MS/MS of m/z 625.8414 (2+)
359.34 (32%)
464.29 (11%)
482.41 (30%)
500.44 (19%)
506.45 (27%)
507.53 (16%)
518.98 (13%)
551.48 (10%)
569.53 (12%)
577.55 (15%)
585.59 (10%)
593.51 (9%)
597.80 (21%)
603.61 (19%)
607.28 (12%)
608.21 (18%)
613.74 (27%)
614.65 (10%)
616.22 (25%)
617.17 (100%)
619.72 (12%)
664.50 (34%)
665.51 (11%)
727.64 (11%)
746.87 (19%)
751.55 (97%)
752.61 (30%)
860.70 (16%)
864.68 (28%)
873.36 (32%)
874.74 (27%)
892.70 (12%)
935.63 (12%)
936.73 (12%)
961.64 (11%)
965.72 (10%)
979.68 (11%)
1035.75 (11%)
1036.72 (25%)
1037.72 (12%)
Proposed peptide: LTATISSAFSPR
Assignment confidence: 0.99
Mass error: +1.3 ppm; Cleavages seen: 9 of 11; Precursor neutral mass: 1249.668 Da; Stretches of unproven order: L1-T2, P11-R12
Fragment assignments:
ion	m/z
y3	359.34
y4	506.45
y5	577.55
y6	664.50
y7	751.55
y8	864.68
y9	965.72
y10	1036.72
y10²⁺	518.98
b5	500.44
b9	892.70
b10	979.68
b5-H2O	482.41
b8-H2O	727.64
b10-H2O	961.64
b6-H2O or y11²⁺	569.53
parent-H2O²⁺	617.17
y6 M+1	665.51
y7 M+1	752.61
y10 M+1	1037.72

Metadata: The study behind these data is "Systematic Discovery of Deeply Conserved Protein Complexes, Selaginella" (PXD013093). Taxon: Selaginella moellendorffii. Sample details: run type: fraction series; material: green tissue; extract: native protein extract, size exclusion chromatography; fraction: SEC fraction 20. Proteins were digested with trypsin. These spectra were measured on Orbitrap Fusion Lumos. Fragment m/z values are accurate only to about 0.5.